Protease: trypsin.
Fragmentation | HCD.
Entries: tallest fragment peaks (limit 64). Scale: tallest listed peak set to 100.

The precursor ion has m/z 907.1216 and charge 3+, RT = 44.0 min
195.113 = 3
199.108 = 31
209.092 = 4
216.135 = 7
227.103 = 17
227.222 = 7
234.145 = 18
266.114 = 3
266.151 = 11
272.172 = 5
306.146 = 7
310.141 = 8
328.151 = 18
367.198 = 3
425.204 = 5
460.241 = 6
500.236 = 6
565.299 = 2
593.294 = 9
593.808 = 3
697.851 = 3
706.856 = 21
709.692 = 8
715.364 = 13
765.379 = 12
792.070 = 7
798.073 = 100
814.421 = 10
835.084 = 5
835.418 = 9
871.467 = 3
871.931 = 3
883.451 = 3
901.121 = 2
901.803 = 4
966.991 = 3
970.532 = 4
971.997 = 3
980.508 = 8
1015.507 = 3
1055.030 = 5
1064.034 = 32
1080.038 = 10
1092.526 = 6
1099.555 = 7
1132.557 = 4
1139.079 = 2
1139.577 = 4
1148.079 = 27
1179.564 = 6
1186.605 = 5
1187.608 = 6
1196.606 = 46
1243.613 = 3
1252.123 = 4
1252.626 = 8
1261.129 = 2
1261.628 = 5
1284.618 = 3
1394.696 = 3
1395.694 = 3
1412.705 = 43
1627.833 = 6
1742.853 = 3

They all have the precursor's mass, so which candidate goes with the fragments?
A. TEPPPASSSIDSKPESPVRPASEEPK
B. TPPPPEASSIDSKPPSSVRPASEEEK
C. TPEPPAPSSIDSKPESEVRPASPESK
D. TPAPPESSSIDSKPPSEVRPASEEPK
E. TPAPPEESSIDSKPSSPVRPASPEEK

C, that is, TPEPPAPSSIDSKPESEVRPASPESK.

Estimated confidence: very high, 99%
Peak labels: 195.11 -> int(PP), 199.11 -> b2, 209.09 -> int(PE-H2O), 216.14 -> y2-H2O, 227.10 -> int(PE), 234.15 -> y2, 266.15 -> int(PPA), 310.14 -> b3-H2O, 328.15 -> b3, 425.20 -> b4, 460.24 -> y4, 500.24 -> int(PSSID), 565.30 -> a6, 593.29 -> b6, 593.81 -> y11++, 697.85 -> y13-H2O++, 706.86 -> y13++, 715.36 -> y7, 798.07 -> y23+++, 814.42 -> y15++, 871.47 -> y8, 871.93 -> y16++, 901.12 -> precursor-H2O+++, 970.53 -> y9, 972.00 -> y18++, 1015.51 -> y19++, 1055.03 -> y20-H2O++, 1064.03 -> y20++, 1092.53 -> b11, 1139.08 -> y22-H2O++, 1139.58 -> y22-NH3++, 1148.08 -> y22++, 1179.56 -> b12, 1186.61 -> y11, 1187.61 -> y23-H2O++, 1196.61 -> y23++, 1243.61 -> b24++, 1252.12 -> y24-H2O++, 1252.63 -> y24-H2O++ isotope, 1261.13 -> y24++, 1261.63 -> y24++ isotope, 1394.70 -> y13-H2O, 1395.69 -> y13-H2O isotope, 1412.71 -> y13, 1627.83 -> y15, 1742.85 -> y16